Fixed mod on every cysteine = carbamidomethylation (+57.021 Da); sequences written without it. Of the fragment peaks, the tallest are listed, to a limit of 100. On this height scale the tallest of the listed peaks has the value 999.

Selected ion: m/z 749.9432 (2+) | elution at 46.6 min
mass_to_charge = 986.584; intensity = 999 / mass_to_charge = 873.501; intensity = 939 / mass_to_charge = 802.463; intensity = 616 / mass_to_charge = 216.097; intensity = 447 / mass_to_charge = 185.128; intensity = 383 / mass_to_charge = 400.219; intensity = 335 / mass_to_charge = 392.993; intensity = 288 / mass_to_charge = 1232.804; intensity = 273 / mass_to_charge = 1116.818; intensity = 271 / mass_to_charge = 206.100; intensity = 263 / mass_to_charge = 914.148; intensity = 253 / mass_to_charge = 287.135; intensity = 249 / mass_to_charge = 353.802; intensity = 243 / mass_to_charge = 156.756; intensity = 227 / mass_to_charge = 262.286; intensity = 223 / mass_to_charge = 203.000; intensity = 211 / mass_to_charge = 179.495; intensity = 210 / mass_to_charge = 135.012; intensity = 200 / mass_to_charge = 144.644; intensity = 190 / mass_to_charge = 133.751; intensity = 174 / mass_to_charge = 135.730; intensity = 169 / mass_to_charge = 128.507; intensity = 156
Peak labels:
- 185.128: b2
- 216.097: int TN
- 287.135: int ATN
- 400.219: b4
- 802.463: y8
- 873.501: y9
- 986.584: y10
Peptide call: IATNILASDLGVIAK (0.90)
PTMs: none
Monoisotopic mass: 1497.8766 Da
Precursor error: -3.2 ppm
Intensity explained: 54%
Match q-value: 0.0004
Precursor neutral mass: 1497.872 Da

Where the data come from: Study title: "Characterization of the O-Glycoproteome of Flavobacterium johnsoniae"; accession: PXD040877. Sample species: Flavobacterium johnsoniae UW101. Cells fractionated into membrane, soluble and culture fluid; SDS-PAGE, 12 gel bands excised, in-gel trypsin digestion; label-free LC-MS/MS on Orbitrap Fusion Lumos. The sample: strain: UW101; extract: SDS-PAGE gel bands, trypsin digest. Digested with trypsin. Acquired on Orbitrap Fusion Lumos.